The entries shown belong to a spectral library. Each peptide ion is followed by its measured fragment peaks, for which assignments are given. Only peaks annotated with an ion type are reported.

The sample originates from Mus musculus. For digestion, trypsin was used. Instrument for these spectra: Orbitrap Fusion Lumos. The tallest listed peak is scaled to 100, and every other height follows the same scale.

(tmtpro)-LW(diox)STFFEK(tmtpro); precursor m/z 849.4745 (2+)
#1 (120.081, 14) [Imm-F]
#2 (305.215, 63) [intact tag]
#3 (390.304, 30) [a1]
#4 (418.299, 91) [b1]
#5 (451.321, 100) [y1]
#6 (580.362, 36) [y2]
#7 (636.370, 29) [b2]
#8 (723.405, 15) [b3]
#9 (727.432, 31) [y3]
#10 (796.452, 12) [a4]
#11 (806.444, 17) [b4-H2O]
#12 (824.449, 25) [b4]
#13 (874.501, 22) [y4]
#14 (971.518, 25) [b5]
#15 (1062.574, 14) [y6]
#16 (1118.586, 28) [b6]
#17 (1247.627, 24) [b7]
#18 (1263.619, 16) [y7-NH3]
#19 (1280.648, 13) [y7]
Confidence: 90%

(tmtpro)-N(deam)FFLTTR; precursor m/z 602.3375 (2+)
#1 (112.087, 3) [Imm-R-NH3]
#2 (120.080, 17) [Imm-F]
#3 (158.092, 8) [y1-NH3]
#4 (175.118, 39) [y1]
#5 (259.139, 6) [y2-NH3]
#6 (276.165, 4) [y2]
#7 (305.213, 14) [intact tag]
#8 (360.186, 4) [y3-NH3]
#9 (377.213, 4) [y3]
#10 (420.240, 36) [b1]
#11 (567.309, 9) [b2]
#12 (593.331, 9) [p-H2O++]
#13 (637.367, 5) [y5]
#14 (714.376, 14) [b3]
#15 (784.431, 100) [y6]
#16 (799.464, 4) [a4]
#17 (827.460, 10) [b4]
#18 (910.500, 3) [b5-H2O]
Confidence: 99%

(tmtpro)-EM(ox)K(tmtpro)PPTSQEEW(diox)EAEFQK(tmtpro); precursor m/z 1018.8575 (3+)
#1 (305.214, 65) [intact tag]
#2 (406.261, 19) [a1]
#3 (434.257, 50) [b1]
#4 (451.319, 100) [y1]
#5 (517.294, 18) [b2-CH4SO]
#6 (561.368, 6) [y2-H2O]
#7 (562.352, 15) [y2-NH3]
#8 (579.378, 50) [y2]
#9 (581.292, 13) [b2]
#10 (640.292, 9) [int(PPTSQE)]
#11 (726.445, 65) [y3]
#12 (837.474, 9) [y4-H2O]
#13 (855.487, 37) [y4]
#14 (926.524, 40) [y5]
#15 (949.595, 80) [b3-CH4SO]
#16 (985.596, 16) [a3]
#17 (1013.592, 38) [b3]
#18 (1055.566, 10) [y6]
#19 (1244.748, 12) [b6-CH4SO]
#20 (1256.611, 14) [y7-NH3]
#21 (1273.632, 10) [y7]
#22 (1402.682, 11) [y8]
#23 (1459.842, 6) [b8-CH4SO]
#24 (1531.719, 10) [y9]
#25 (1588.880, 14) [b9-CH4SO]
#26 (1746.807, 9) [y11]
#27 (1999.980, 9) [b11]
#28 (2041.963, 13) [y14]
#29 (2065.034, 11) [b12-CH4SO]
#30 (2136.072, 6) [b13-CH4SO]
#31 (2265.120, 10) [b14-CH4SO]
Confidence: 90%

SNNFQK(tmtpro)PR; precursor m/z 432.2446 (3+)
#1 (112.087, 4) [Imm-R-NH3]
#2 (120.080, 26) [Imm-F]
#3 (136.589, 5) [y2++]
#4 (158.092, 9) [y1-NH3]
#5 (174.087, 8) [a2]
#6 (175.118, 59) [y1]
#7 (184.071, 14) [b2-H2O]
#8 (185.055, 33) [b2-NH3]
#9 (202.082, 57) [b2]
#10 (229.092, 4) [int(NN)]
#11 (234.123, 11) [int(NF-CO)]
#12 (254.160, 5) [y2-H2O]
#13 (255.144, 24) [y2-NH3]
#14 (262.118, 4) [int(NF)]
#15 (272.171, 100) [y2]
#16 (299.098, 18) [b3-NH3]
#17 (305.213, 44) [intact tag]
#18 (316.124, 6) [b3]
#19 (446.165, 16) [b4-NH3]
#20 (530.360, 8) [int(K(tmtpro)P)]
#21 (561.365, 7) [int(QK(tmtpro))]
#22 (704.471, 43) [y3]
#23 (815.505, 15) [y4-NH3]
#24 (822.471, 11) [int(NFQK(tmtpro))]
#25 (832.529, 49) [y4]
#26 (979.596, 46) [y5]
#27 (1076.612, 14) [y6-NH3]
#28 (1093.639, 56) [y6]
#29 (1190.652, 8) [y7-NH3]
#30 (1207.681, 9) [y7]
Confidence: 99%